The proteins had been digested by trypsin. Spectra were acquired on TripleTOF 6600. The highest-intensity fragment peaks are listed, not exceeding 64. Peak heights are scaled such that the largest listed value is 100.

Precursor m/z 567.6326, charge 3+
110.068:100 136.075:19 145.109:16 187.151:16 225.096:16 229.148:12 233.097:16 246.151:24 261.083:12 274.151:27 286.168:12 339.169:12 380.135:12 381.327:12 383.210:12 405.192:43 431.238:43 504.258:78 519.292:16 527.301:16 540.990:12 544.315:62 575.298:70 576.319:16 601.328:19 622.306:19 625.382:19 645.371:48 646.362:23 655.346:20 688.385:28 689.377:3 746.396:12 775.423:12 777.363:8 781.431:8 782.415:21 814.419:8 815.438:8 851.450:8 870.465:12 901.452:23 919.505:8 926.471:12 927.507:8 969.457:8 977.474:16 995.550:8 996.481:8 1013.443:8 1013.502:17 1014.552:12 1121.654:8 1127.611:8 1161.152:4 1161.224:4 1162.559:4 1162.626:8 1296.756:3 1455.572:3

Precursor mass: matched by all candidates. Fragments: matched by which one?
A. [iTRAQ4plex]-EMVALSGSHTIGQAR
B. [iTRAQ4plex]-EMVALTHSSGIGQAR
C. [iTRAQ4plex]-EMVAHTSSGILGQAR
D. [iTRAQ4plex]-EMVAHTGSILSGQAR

A fits best.

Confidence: 99%
Fragment ions:
| m/z | ion |
|---|---|
| 145.109 | cleaved tag |
| 225.096 | SH internal |
| 246.151 | y2 |
| 274.151 | b1 |
| 383.210 | y7-NH3++ |
| 405.192 | b2 |
| 431.238 | y4 |
| 504.258 | b3 |
| 527.301 | y5-NH3 |
| 544.315 | y5 |
| 575.298 | b4 |
| 645.371 | y6 |
| 655.346 | b12-H2O++ |
| 688.385 | b5 |
| 775.423 | b6 |
| 782.415 | y7 |
| 814.419 | b7-H2O |
| 851.450 | y8-H2O |
| 901.452 | b8-H2O |
| 926.471 | y9 |
| 996.481 | y10-NH3 |
| 1013.502 | y10 |